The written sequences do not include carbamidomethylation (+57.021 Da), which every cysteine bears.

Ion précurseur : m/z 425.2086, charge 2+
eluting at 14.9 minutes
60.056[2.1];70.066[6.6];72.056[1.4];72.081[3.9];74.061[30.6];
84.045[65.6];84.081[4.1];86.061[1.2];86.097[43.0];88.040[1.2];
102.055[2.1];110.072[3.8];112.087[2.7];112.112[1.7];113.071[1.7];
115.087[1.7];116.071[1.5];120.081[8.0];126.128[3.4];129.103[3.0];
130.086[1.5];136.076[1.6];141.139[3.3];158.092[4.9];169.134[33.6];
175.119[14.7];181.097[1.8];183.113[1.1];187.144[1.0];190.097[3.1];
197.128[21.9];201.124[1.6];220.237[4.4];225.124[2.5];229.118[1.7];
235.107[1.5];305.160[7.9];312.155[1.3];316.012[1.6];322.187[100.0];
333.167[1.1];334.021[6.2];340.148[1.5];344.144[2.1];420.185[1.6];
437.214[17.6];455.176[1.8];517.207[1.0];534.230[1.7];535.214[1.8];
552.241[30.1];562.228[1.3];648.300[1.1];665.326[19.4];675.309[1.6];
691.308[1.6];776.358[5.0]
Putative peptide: (fo)-LAAEDFR - probable, 90%
Calculated monoisotopic mass: 848.4028 Da
Precursor error: -0.2 ppm
Share of listed intensity explained: 55%
Precursor neutral mass: 848.403 Da
Order not fixed by the main ion series: L1-E4
Assigned peaks:
| m/z | ion |
|---|---|
| 322.187 | y2 |
| 84.045 | imm. E-H2O |
| 86.097 | imm. L/I |
| 437.214 | y3 |
| 175.119 | y1 |
| 120.081 | imm. F |
| 305.160 | y2-NH3 |
| 158.092 | y1-NH3 |
| 112.087 | imm. R-NH3 |
| 102.055 | imm. E |
| 691.308 | y6-NH3 |
| 420.185 | y3-NH3 |
| 675.309 | b6 |
| 88.040 | imm. D |

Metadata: The digestion used trypsin. Acquisition: HCD on Q Exactive HF.